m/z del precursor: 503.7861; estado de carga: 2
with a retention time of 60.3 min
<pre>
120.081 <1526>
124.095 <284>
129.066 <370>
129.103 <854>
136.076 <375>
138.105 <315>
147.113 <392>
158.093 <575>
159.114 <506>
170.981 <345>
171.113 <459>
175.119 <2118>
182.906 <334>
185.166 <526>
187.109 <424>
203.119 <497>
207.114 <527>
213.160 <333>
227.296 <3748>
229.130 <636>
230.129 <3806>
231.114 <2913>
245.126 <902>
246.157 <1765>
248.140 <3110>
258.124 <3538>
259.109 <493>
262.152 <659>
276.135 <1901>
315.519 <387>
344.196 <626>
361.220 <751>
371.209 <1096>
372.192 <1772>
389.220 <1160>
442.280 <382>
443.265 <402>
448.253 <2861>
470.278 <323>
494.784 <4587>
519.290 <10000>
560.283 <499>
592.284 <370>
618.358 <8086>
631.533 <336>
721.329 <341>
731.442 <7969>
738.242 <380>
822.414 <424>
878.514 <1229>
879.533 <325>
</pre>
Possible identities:
1) QFLVASVSR | very high, 99%
PTMs: none | Monoisotopic mass: 1005.5607 Da | Precursor error: -3.1 ppm | Share of listed intensity explained: 73% | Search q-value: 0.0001 | Residues the ladder does not order: none
Peak identities: immonium F at 120.081, y1-NH3 at 158.093, int SV-CO at 159.114, int VA at 171.113, y1 at 175.119, int LV-CO at 185.166, int SV at 187.109, int LV at 213.160, y2-NH3 at 245.126, a2 at 248.140, b2-H2O at 258.124, b2-NH3 at 259.109, y2 at 262.152, b2 at 276.135, y3-NH3 at 344.196, y3 at 361.220, b3-H2O at 371.209, b3-NH3 at 372.192, b3 at 389.220, y4 at 448.253, b4-H2O at 470.278, precursor-H2O++ at 494.784, y5 at 519.290, y6 at 618.358, y7 at 731.442, y8 at 878.514

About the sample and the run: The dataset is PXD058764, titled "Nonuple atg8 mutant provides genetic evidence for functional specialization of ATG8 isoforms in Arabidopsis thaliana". The biological source of the sample is Arabidopsis thaliana. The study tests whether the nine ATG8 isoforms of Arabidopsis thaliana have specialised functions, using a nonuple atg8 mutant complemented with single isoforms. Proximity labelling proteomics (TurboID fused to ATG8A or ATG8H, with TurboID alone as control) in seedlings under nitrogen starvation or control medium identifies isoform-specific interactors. The digest was prepared with trypsin. Fragmentation: HCD; instrument: Orbitrap Exploris 480.